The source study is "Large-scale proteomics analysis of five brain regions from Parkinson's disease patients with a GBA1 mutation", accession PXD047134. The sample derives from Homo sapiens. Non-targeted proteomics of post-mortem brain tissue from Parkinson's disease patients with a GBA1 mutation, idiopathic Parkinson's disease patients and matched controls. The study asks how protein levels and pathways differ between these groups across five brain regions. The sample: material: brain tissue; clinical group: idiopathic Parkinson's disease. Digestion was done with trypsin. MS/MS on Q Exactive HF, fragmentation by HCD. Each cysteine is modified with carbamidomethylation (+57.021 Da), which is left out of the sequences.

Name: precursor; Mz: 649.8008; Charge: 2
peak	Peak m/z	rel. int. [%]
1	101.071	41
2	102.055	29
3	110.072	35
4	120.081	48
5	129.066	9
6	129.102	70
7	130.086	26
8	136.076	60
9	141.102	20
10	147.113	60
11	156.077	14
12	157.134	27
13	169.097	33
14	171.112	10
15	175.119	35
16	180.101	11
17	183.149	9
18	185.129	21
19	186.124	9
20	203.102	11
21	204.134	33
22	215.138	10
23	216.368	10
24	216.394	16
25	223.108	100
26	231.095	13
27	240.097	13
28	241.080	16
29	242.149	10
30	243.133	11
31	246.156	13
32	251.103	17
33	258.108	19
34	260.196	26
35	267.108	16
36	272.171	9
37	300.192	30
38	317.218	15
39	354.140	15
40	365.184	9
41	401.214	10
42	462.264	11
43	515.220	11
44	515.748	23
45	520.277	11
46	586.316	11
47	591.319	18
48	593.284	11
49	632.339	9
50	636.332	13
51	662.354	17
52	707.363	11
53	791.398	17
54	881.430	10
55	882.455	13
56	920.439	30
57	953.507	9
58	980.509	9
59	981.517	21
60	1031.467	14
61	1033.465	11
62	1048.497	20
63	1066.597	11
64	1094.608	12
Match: SYQEEAAMELK 0.99
Modified residues: none
Molecular formula: C55H87N13O21S
Calculated monoisotopic mass: 1297.5860 Da
Error: +0.8 ppm
Intensity explained: 44%
Bond coverage: 8 of 10
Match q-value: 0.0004
From protein: Myelin-oligodendrocyte glycoprotein (MOG, Q16653)
Position in protein: 133-143
Organism: Homo sapiens
Observed mass: 1297.587 Da
Cleavage: one end was not made by the enzyme
Order not shown by the fragments: S1-Y2, M8-E9
Peak identities:
- 147.11: y1 +K
- 260.20: y2 +L
- 520.28: y4 +ME
- 591.32: y5 +A
- 662.35: y6 +A
- 791.40: y7 +E
- 920.44: y8 +E
- 1048.50: y9 +Q
- 251.10: b2 +SY
- 129.10: y1-H2O
- 130.09: y1-NH3
- 1031.47: y9-NH3
- 515.75: y9-H2O²⁺
- 223.11: a2
- 101.07: immonium Q
- 102.06: immonium E
- 136.08: immonium Y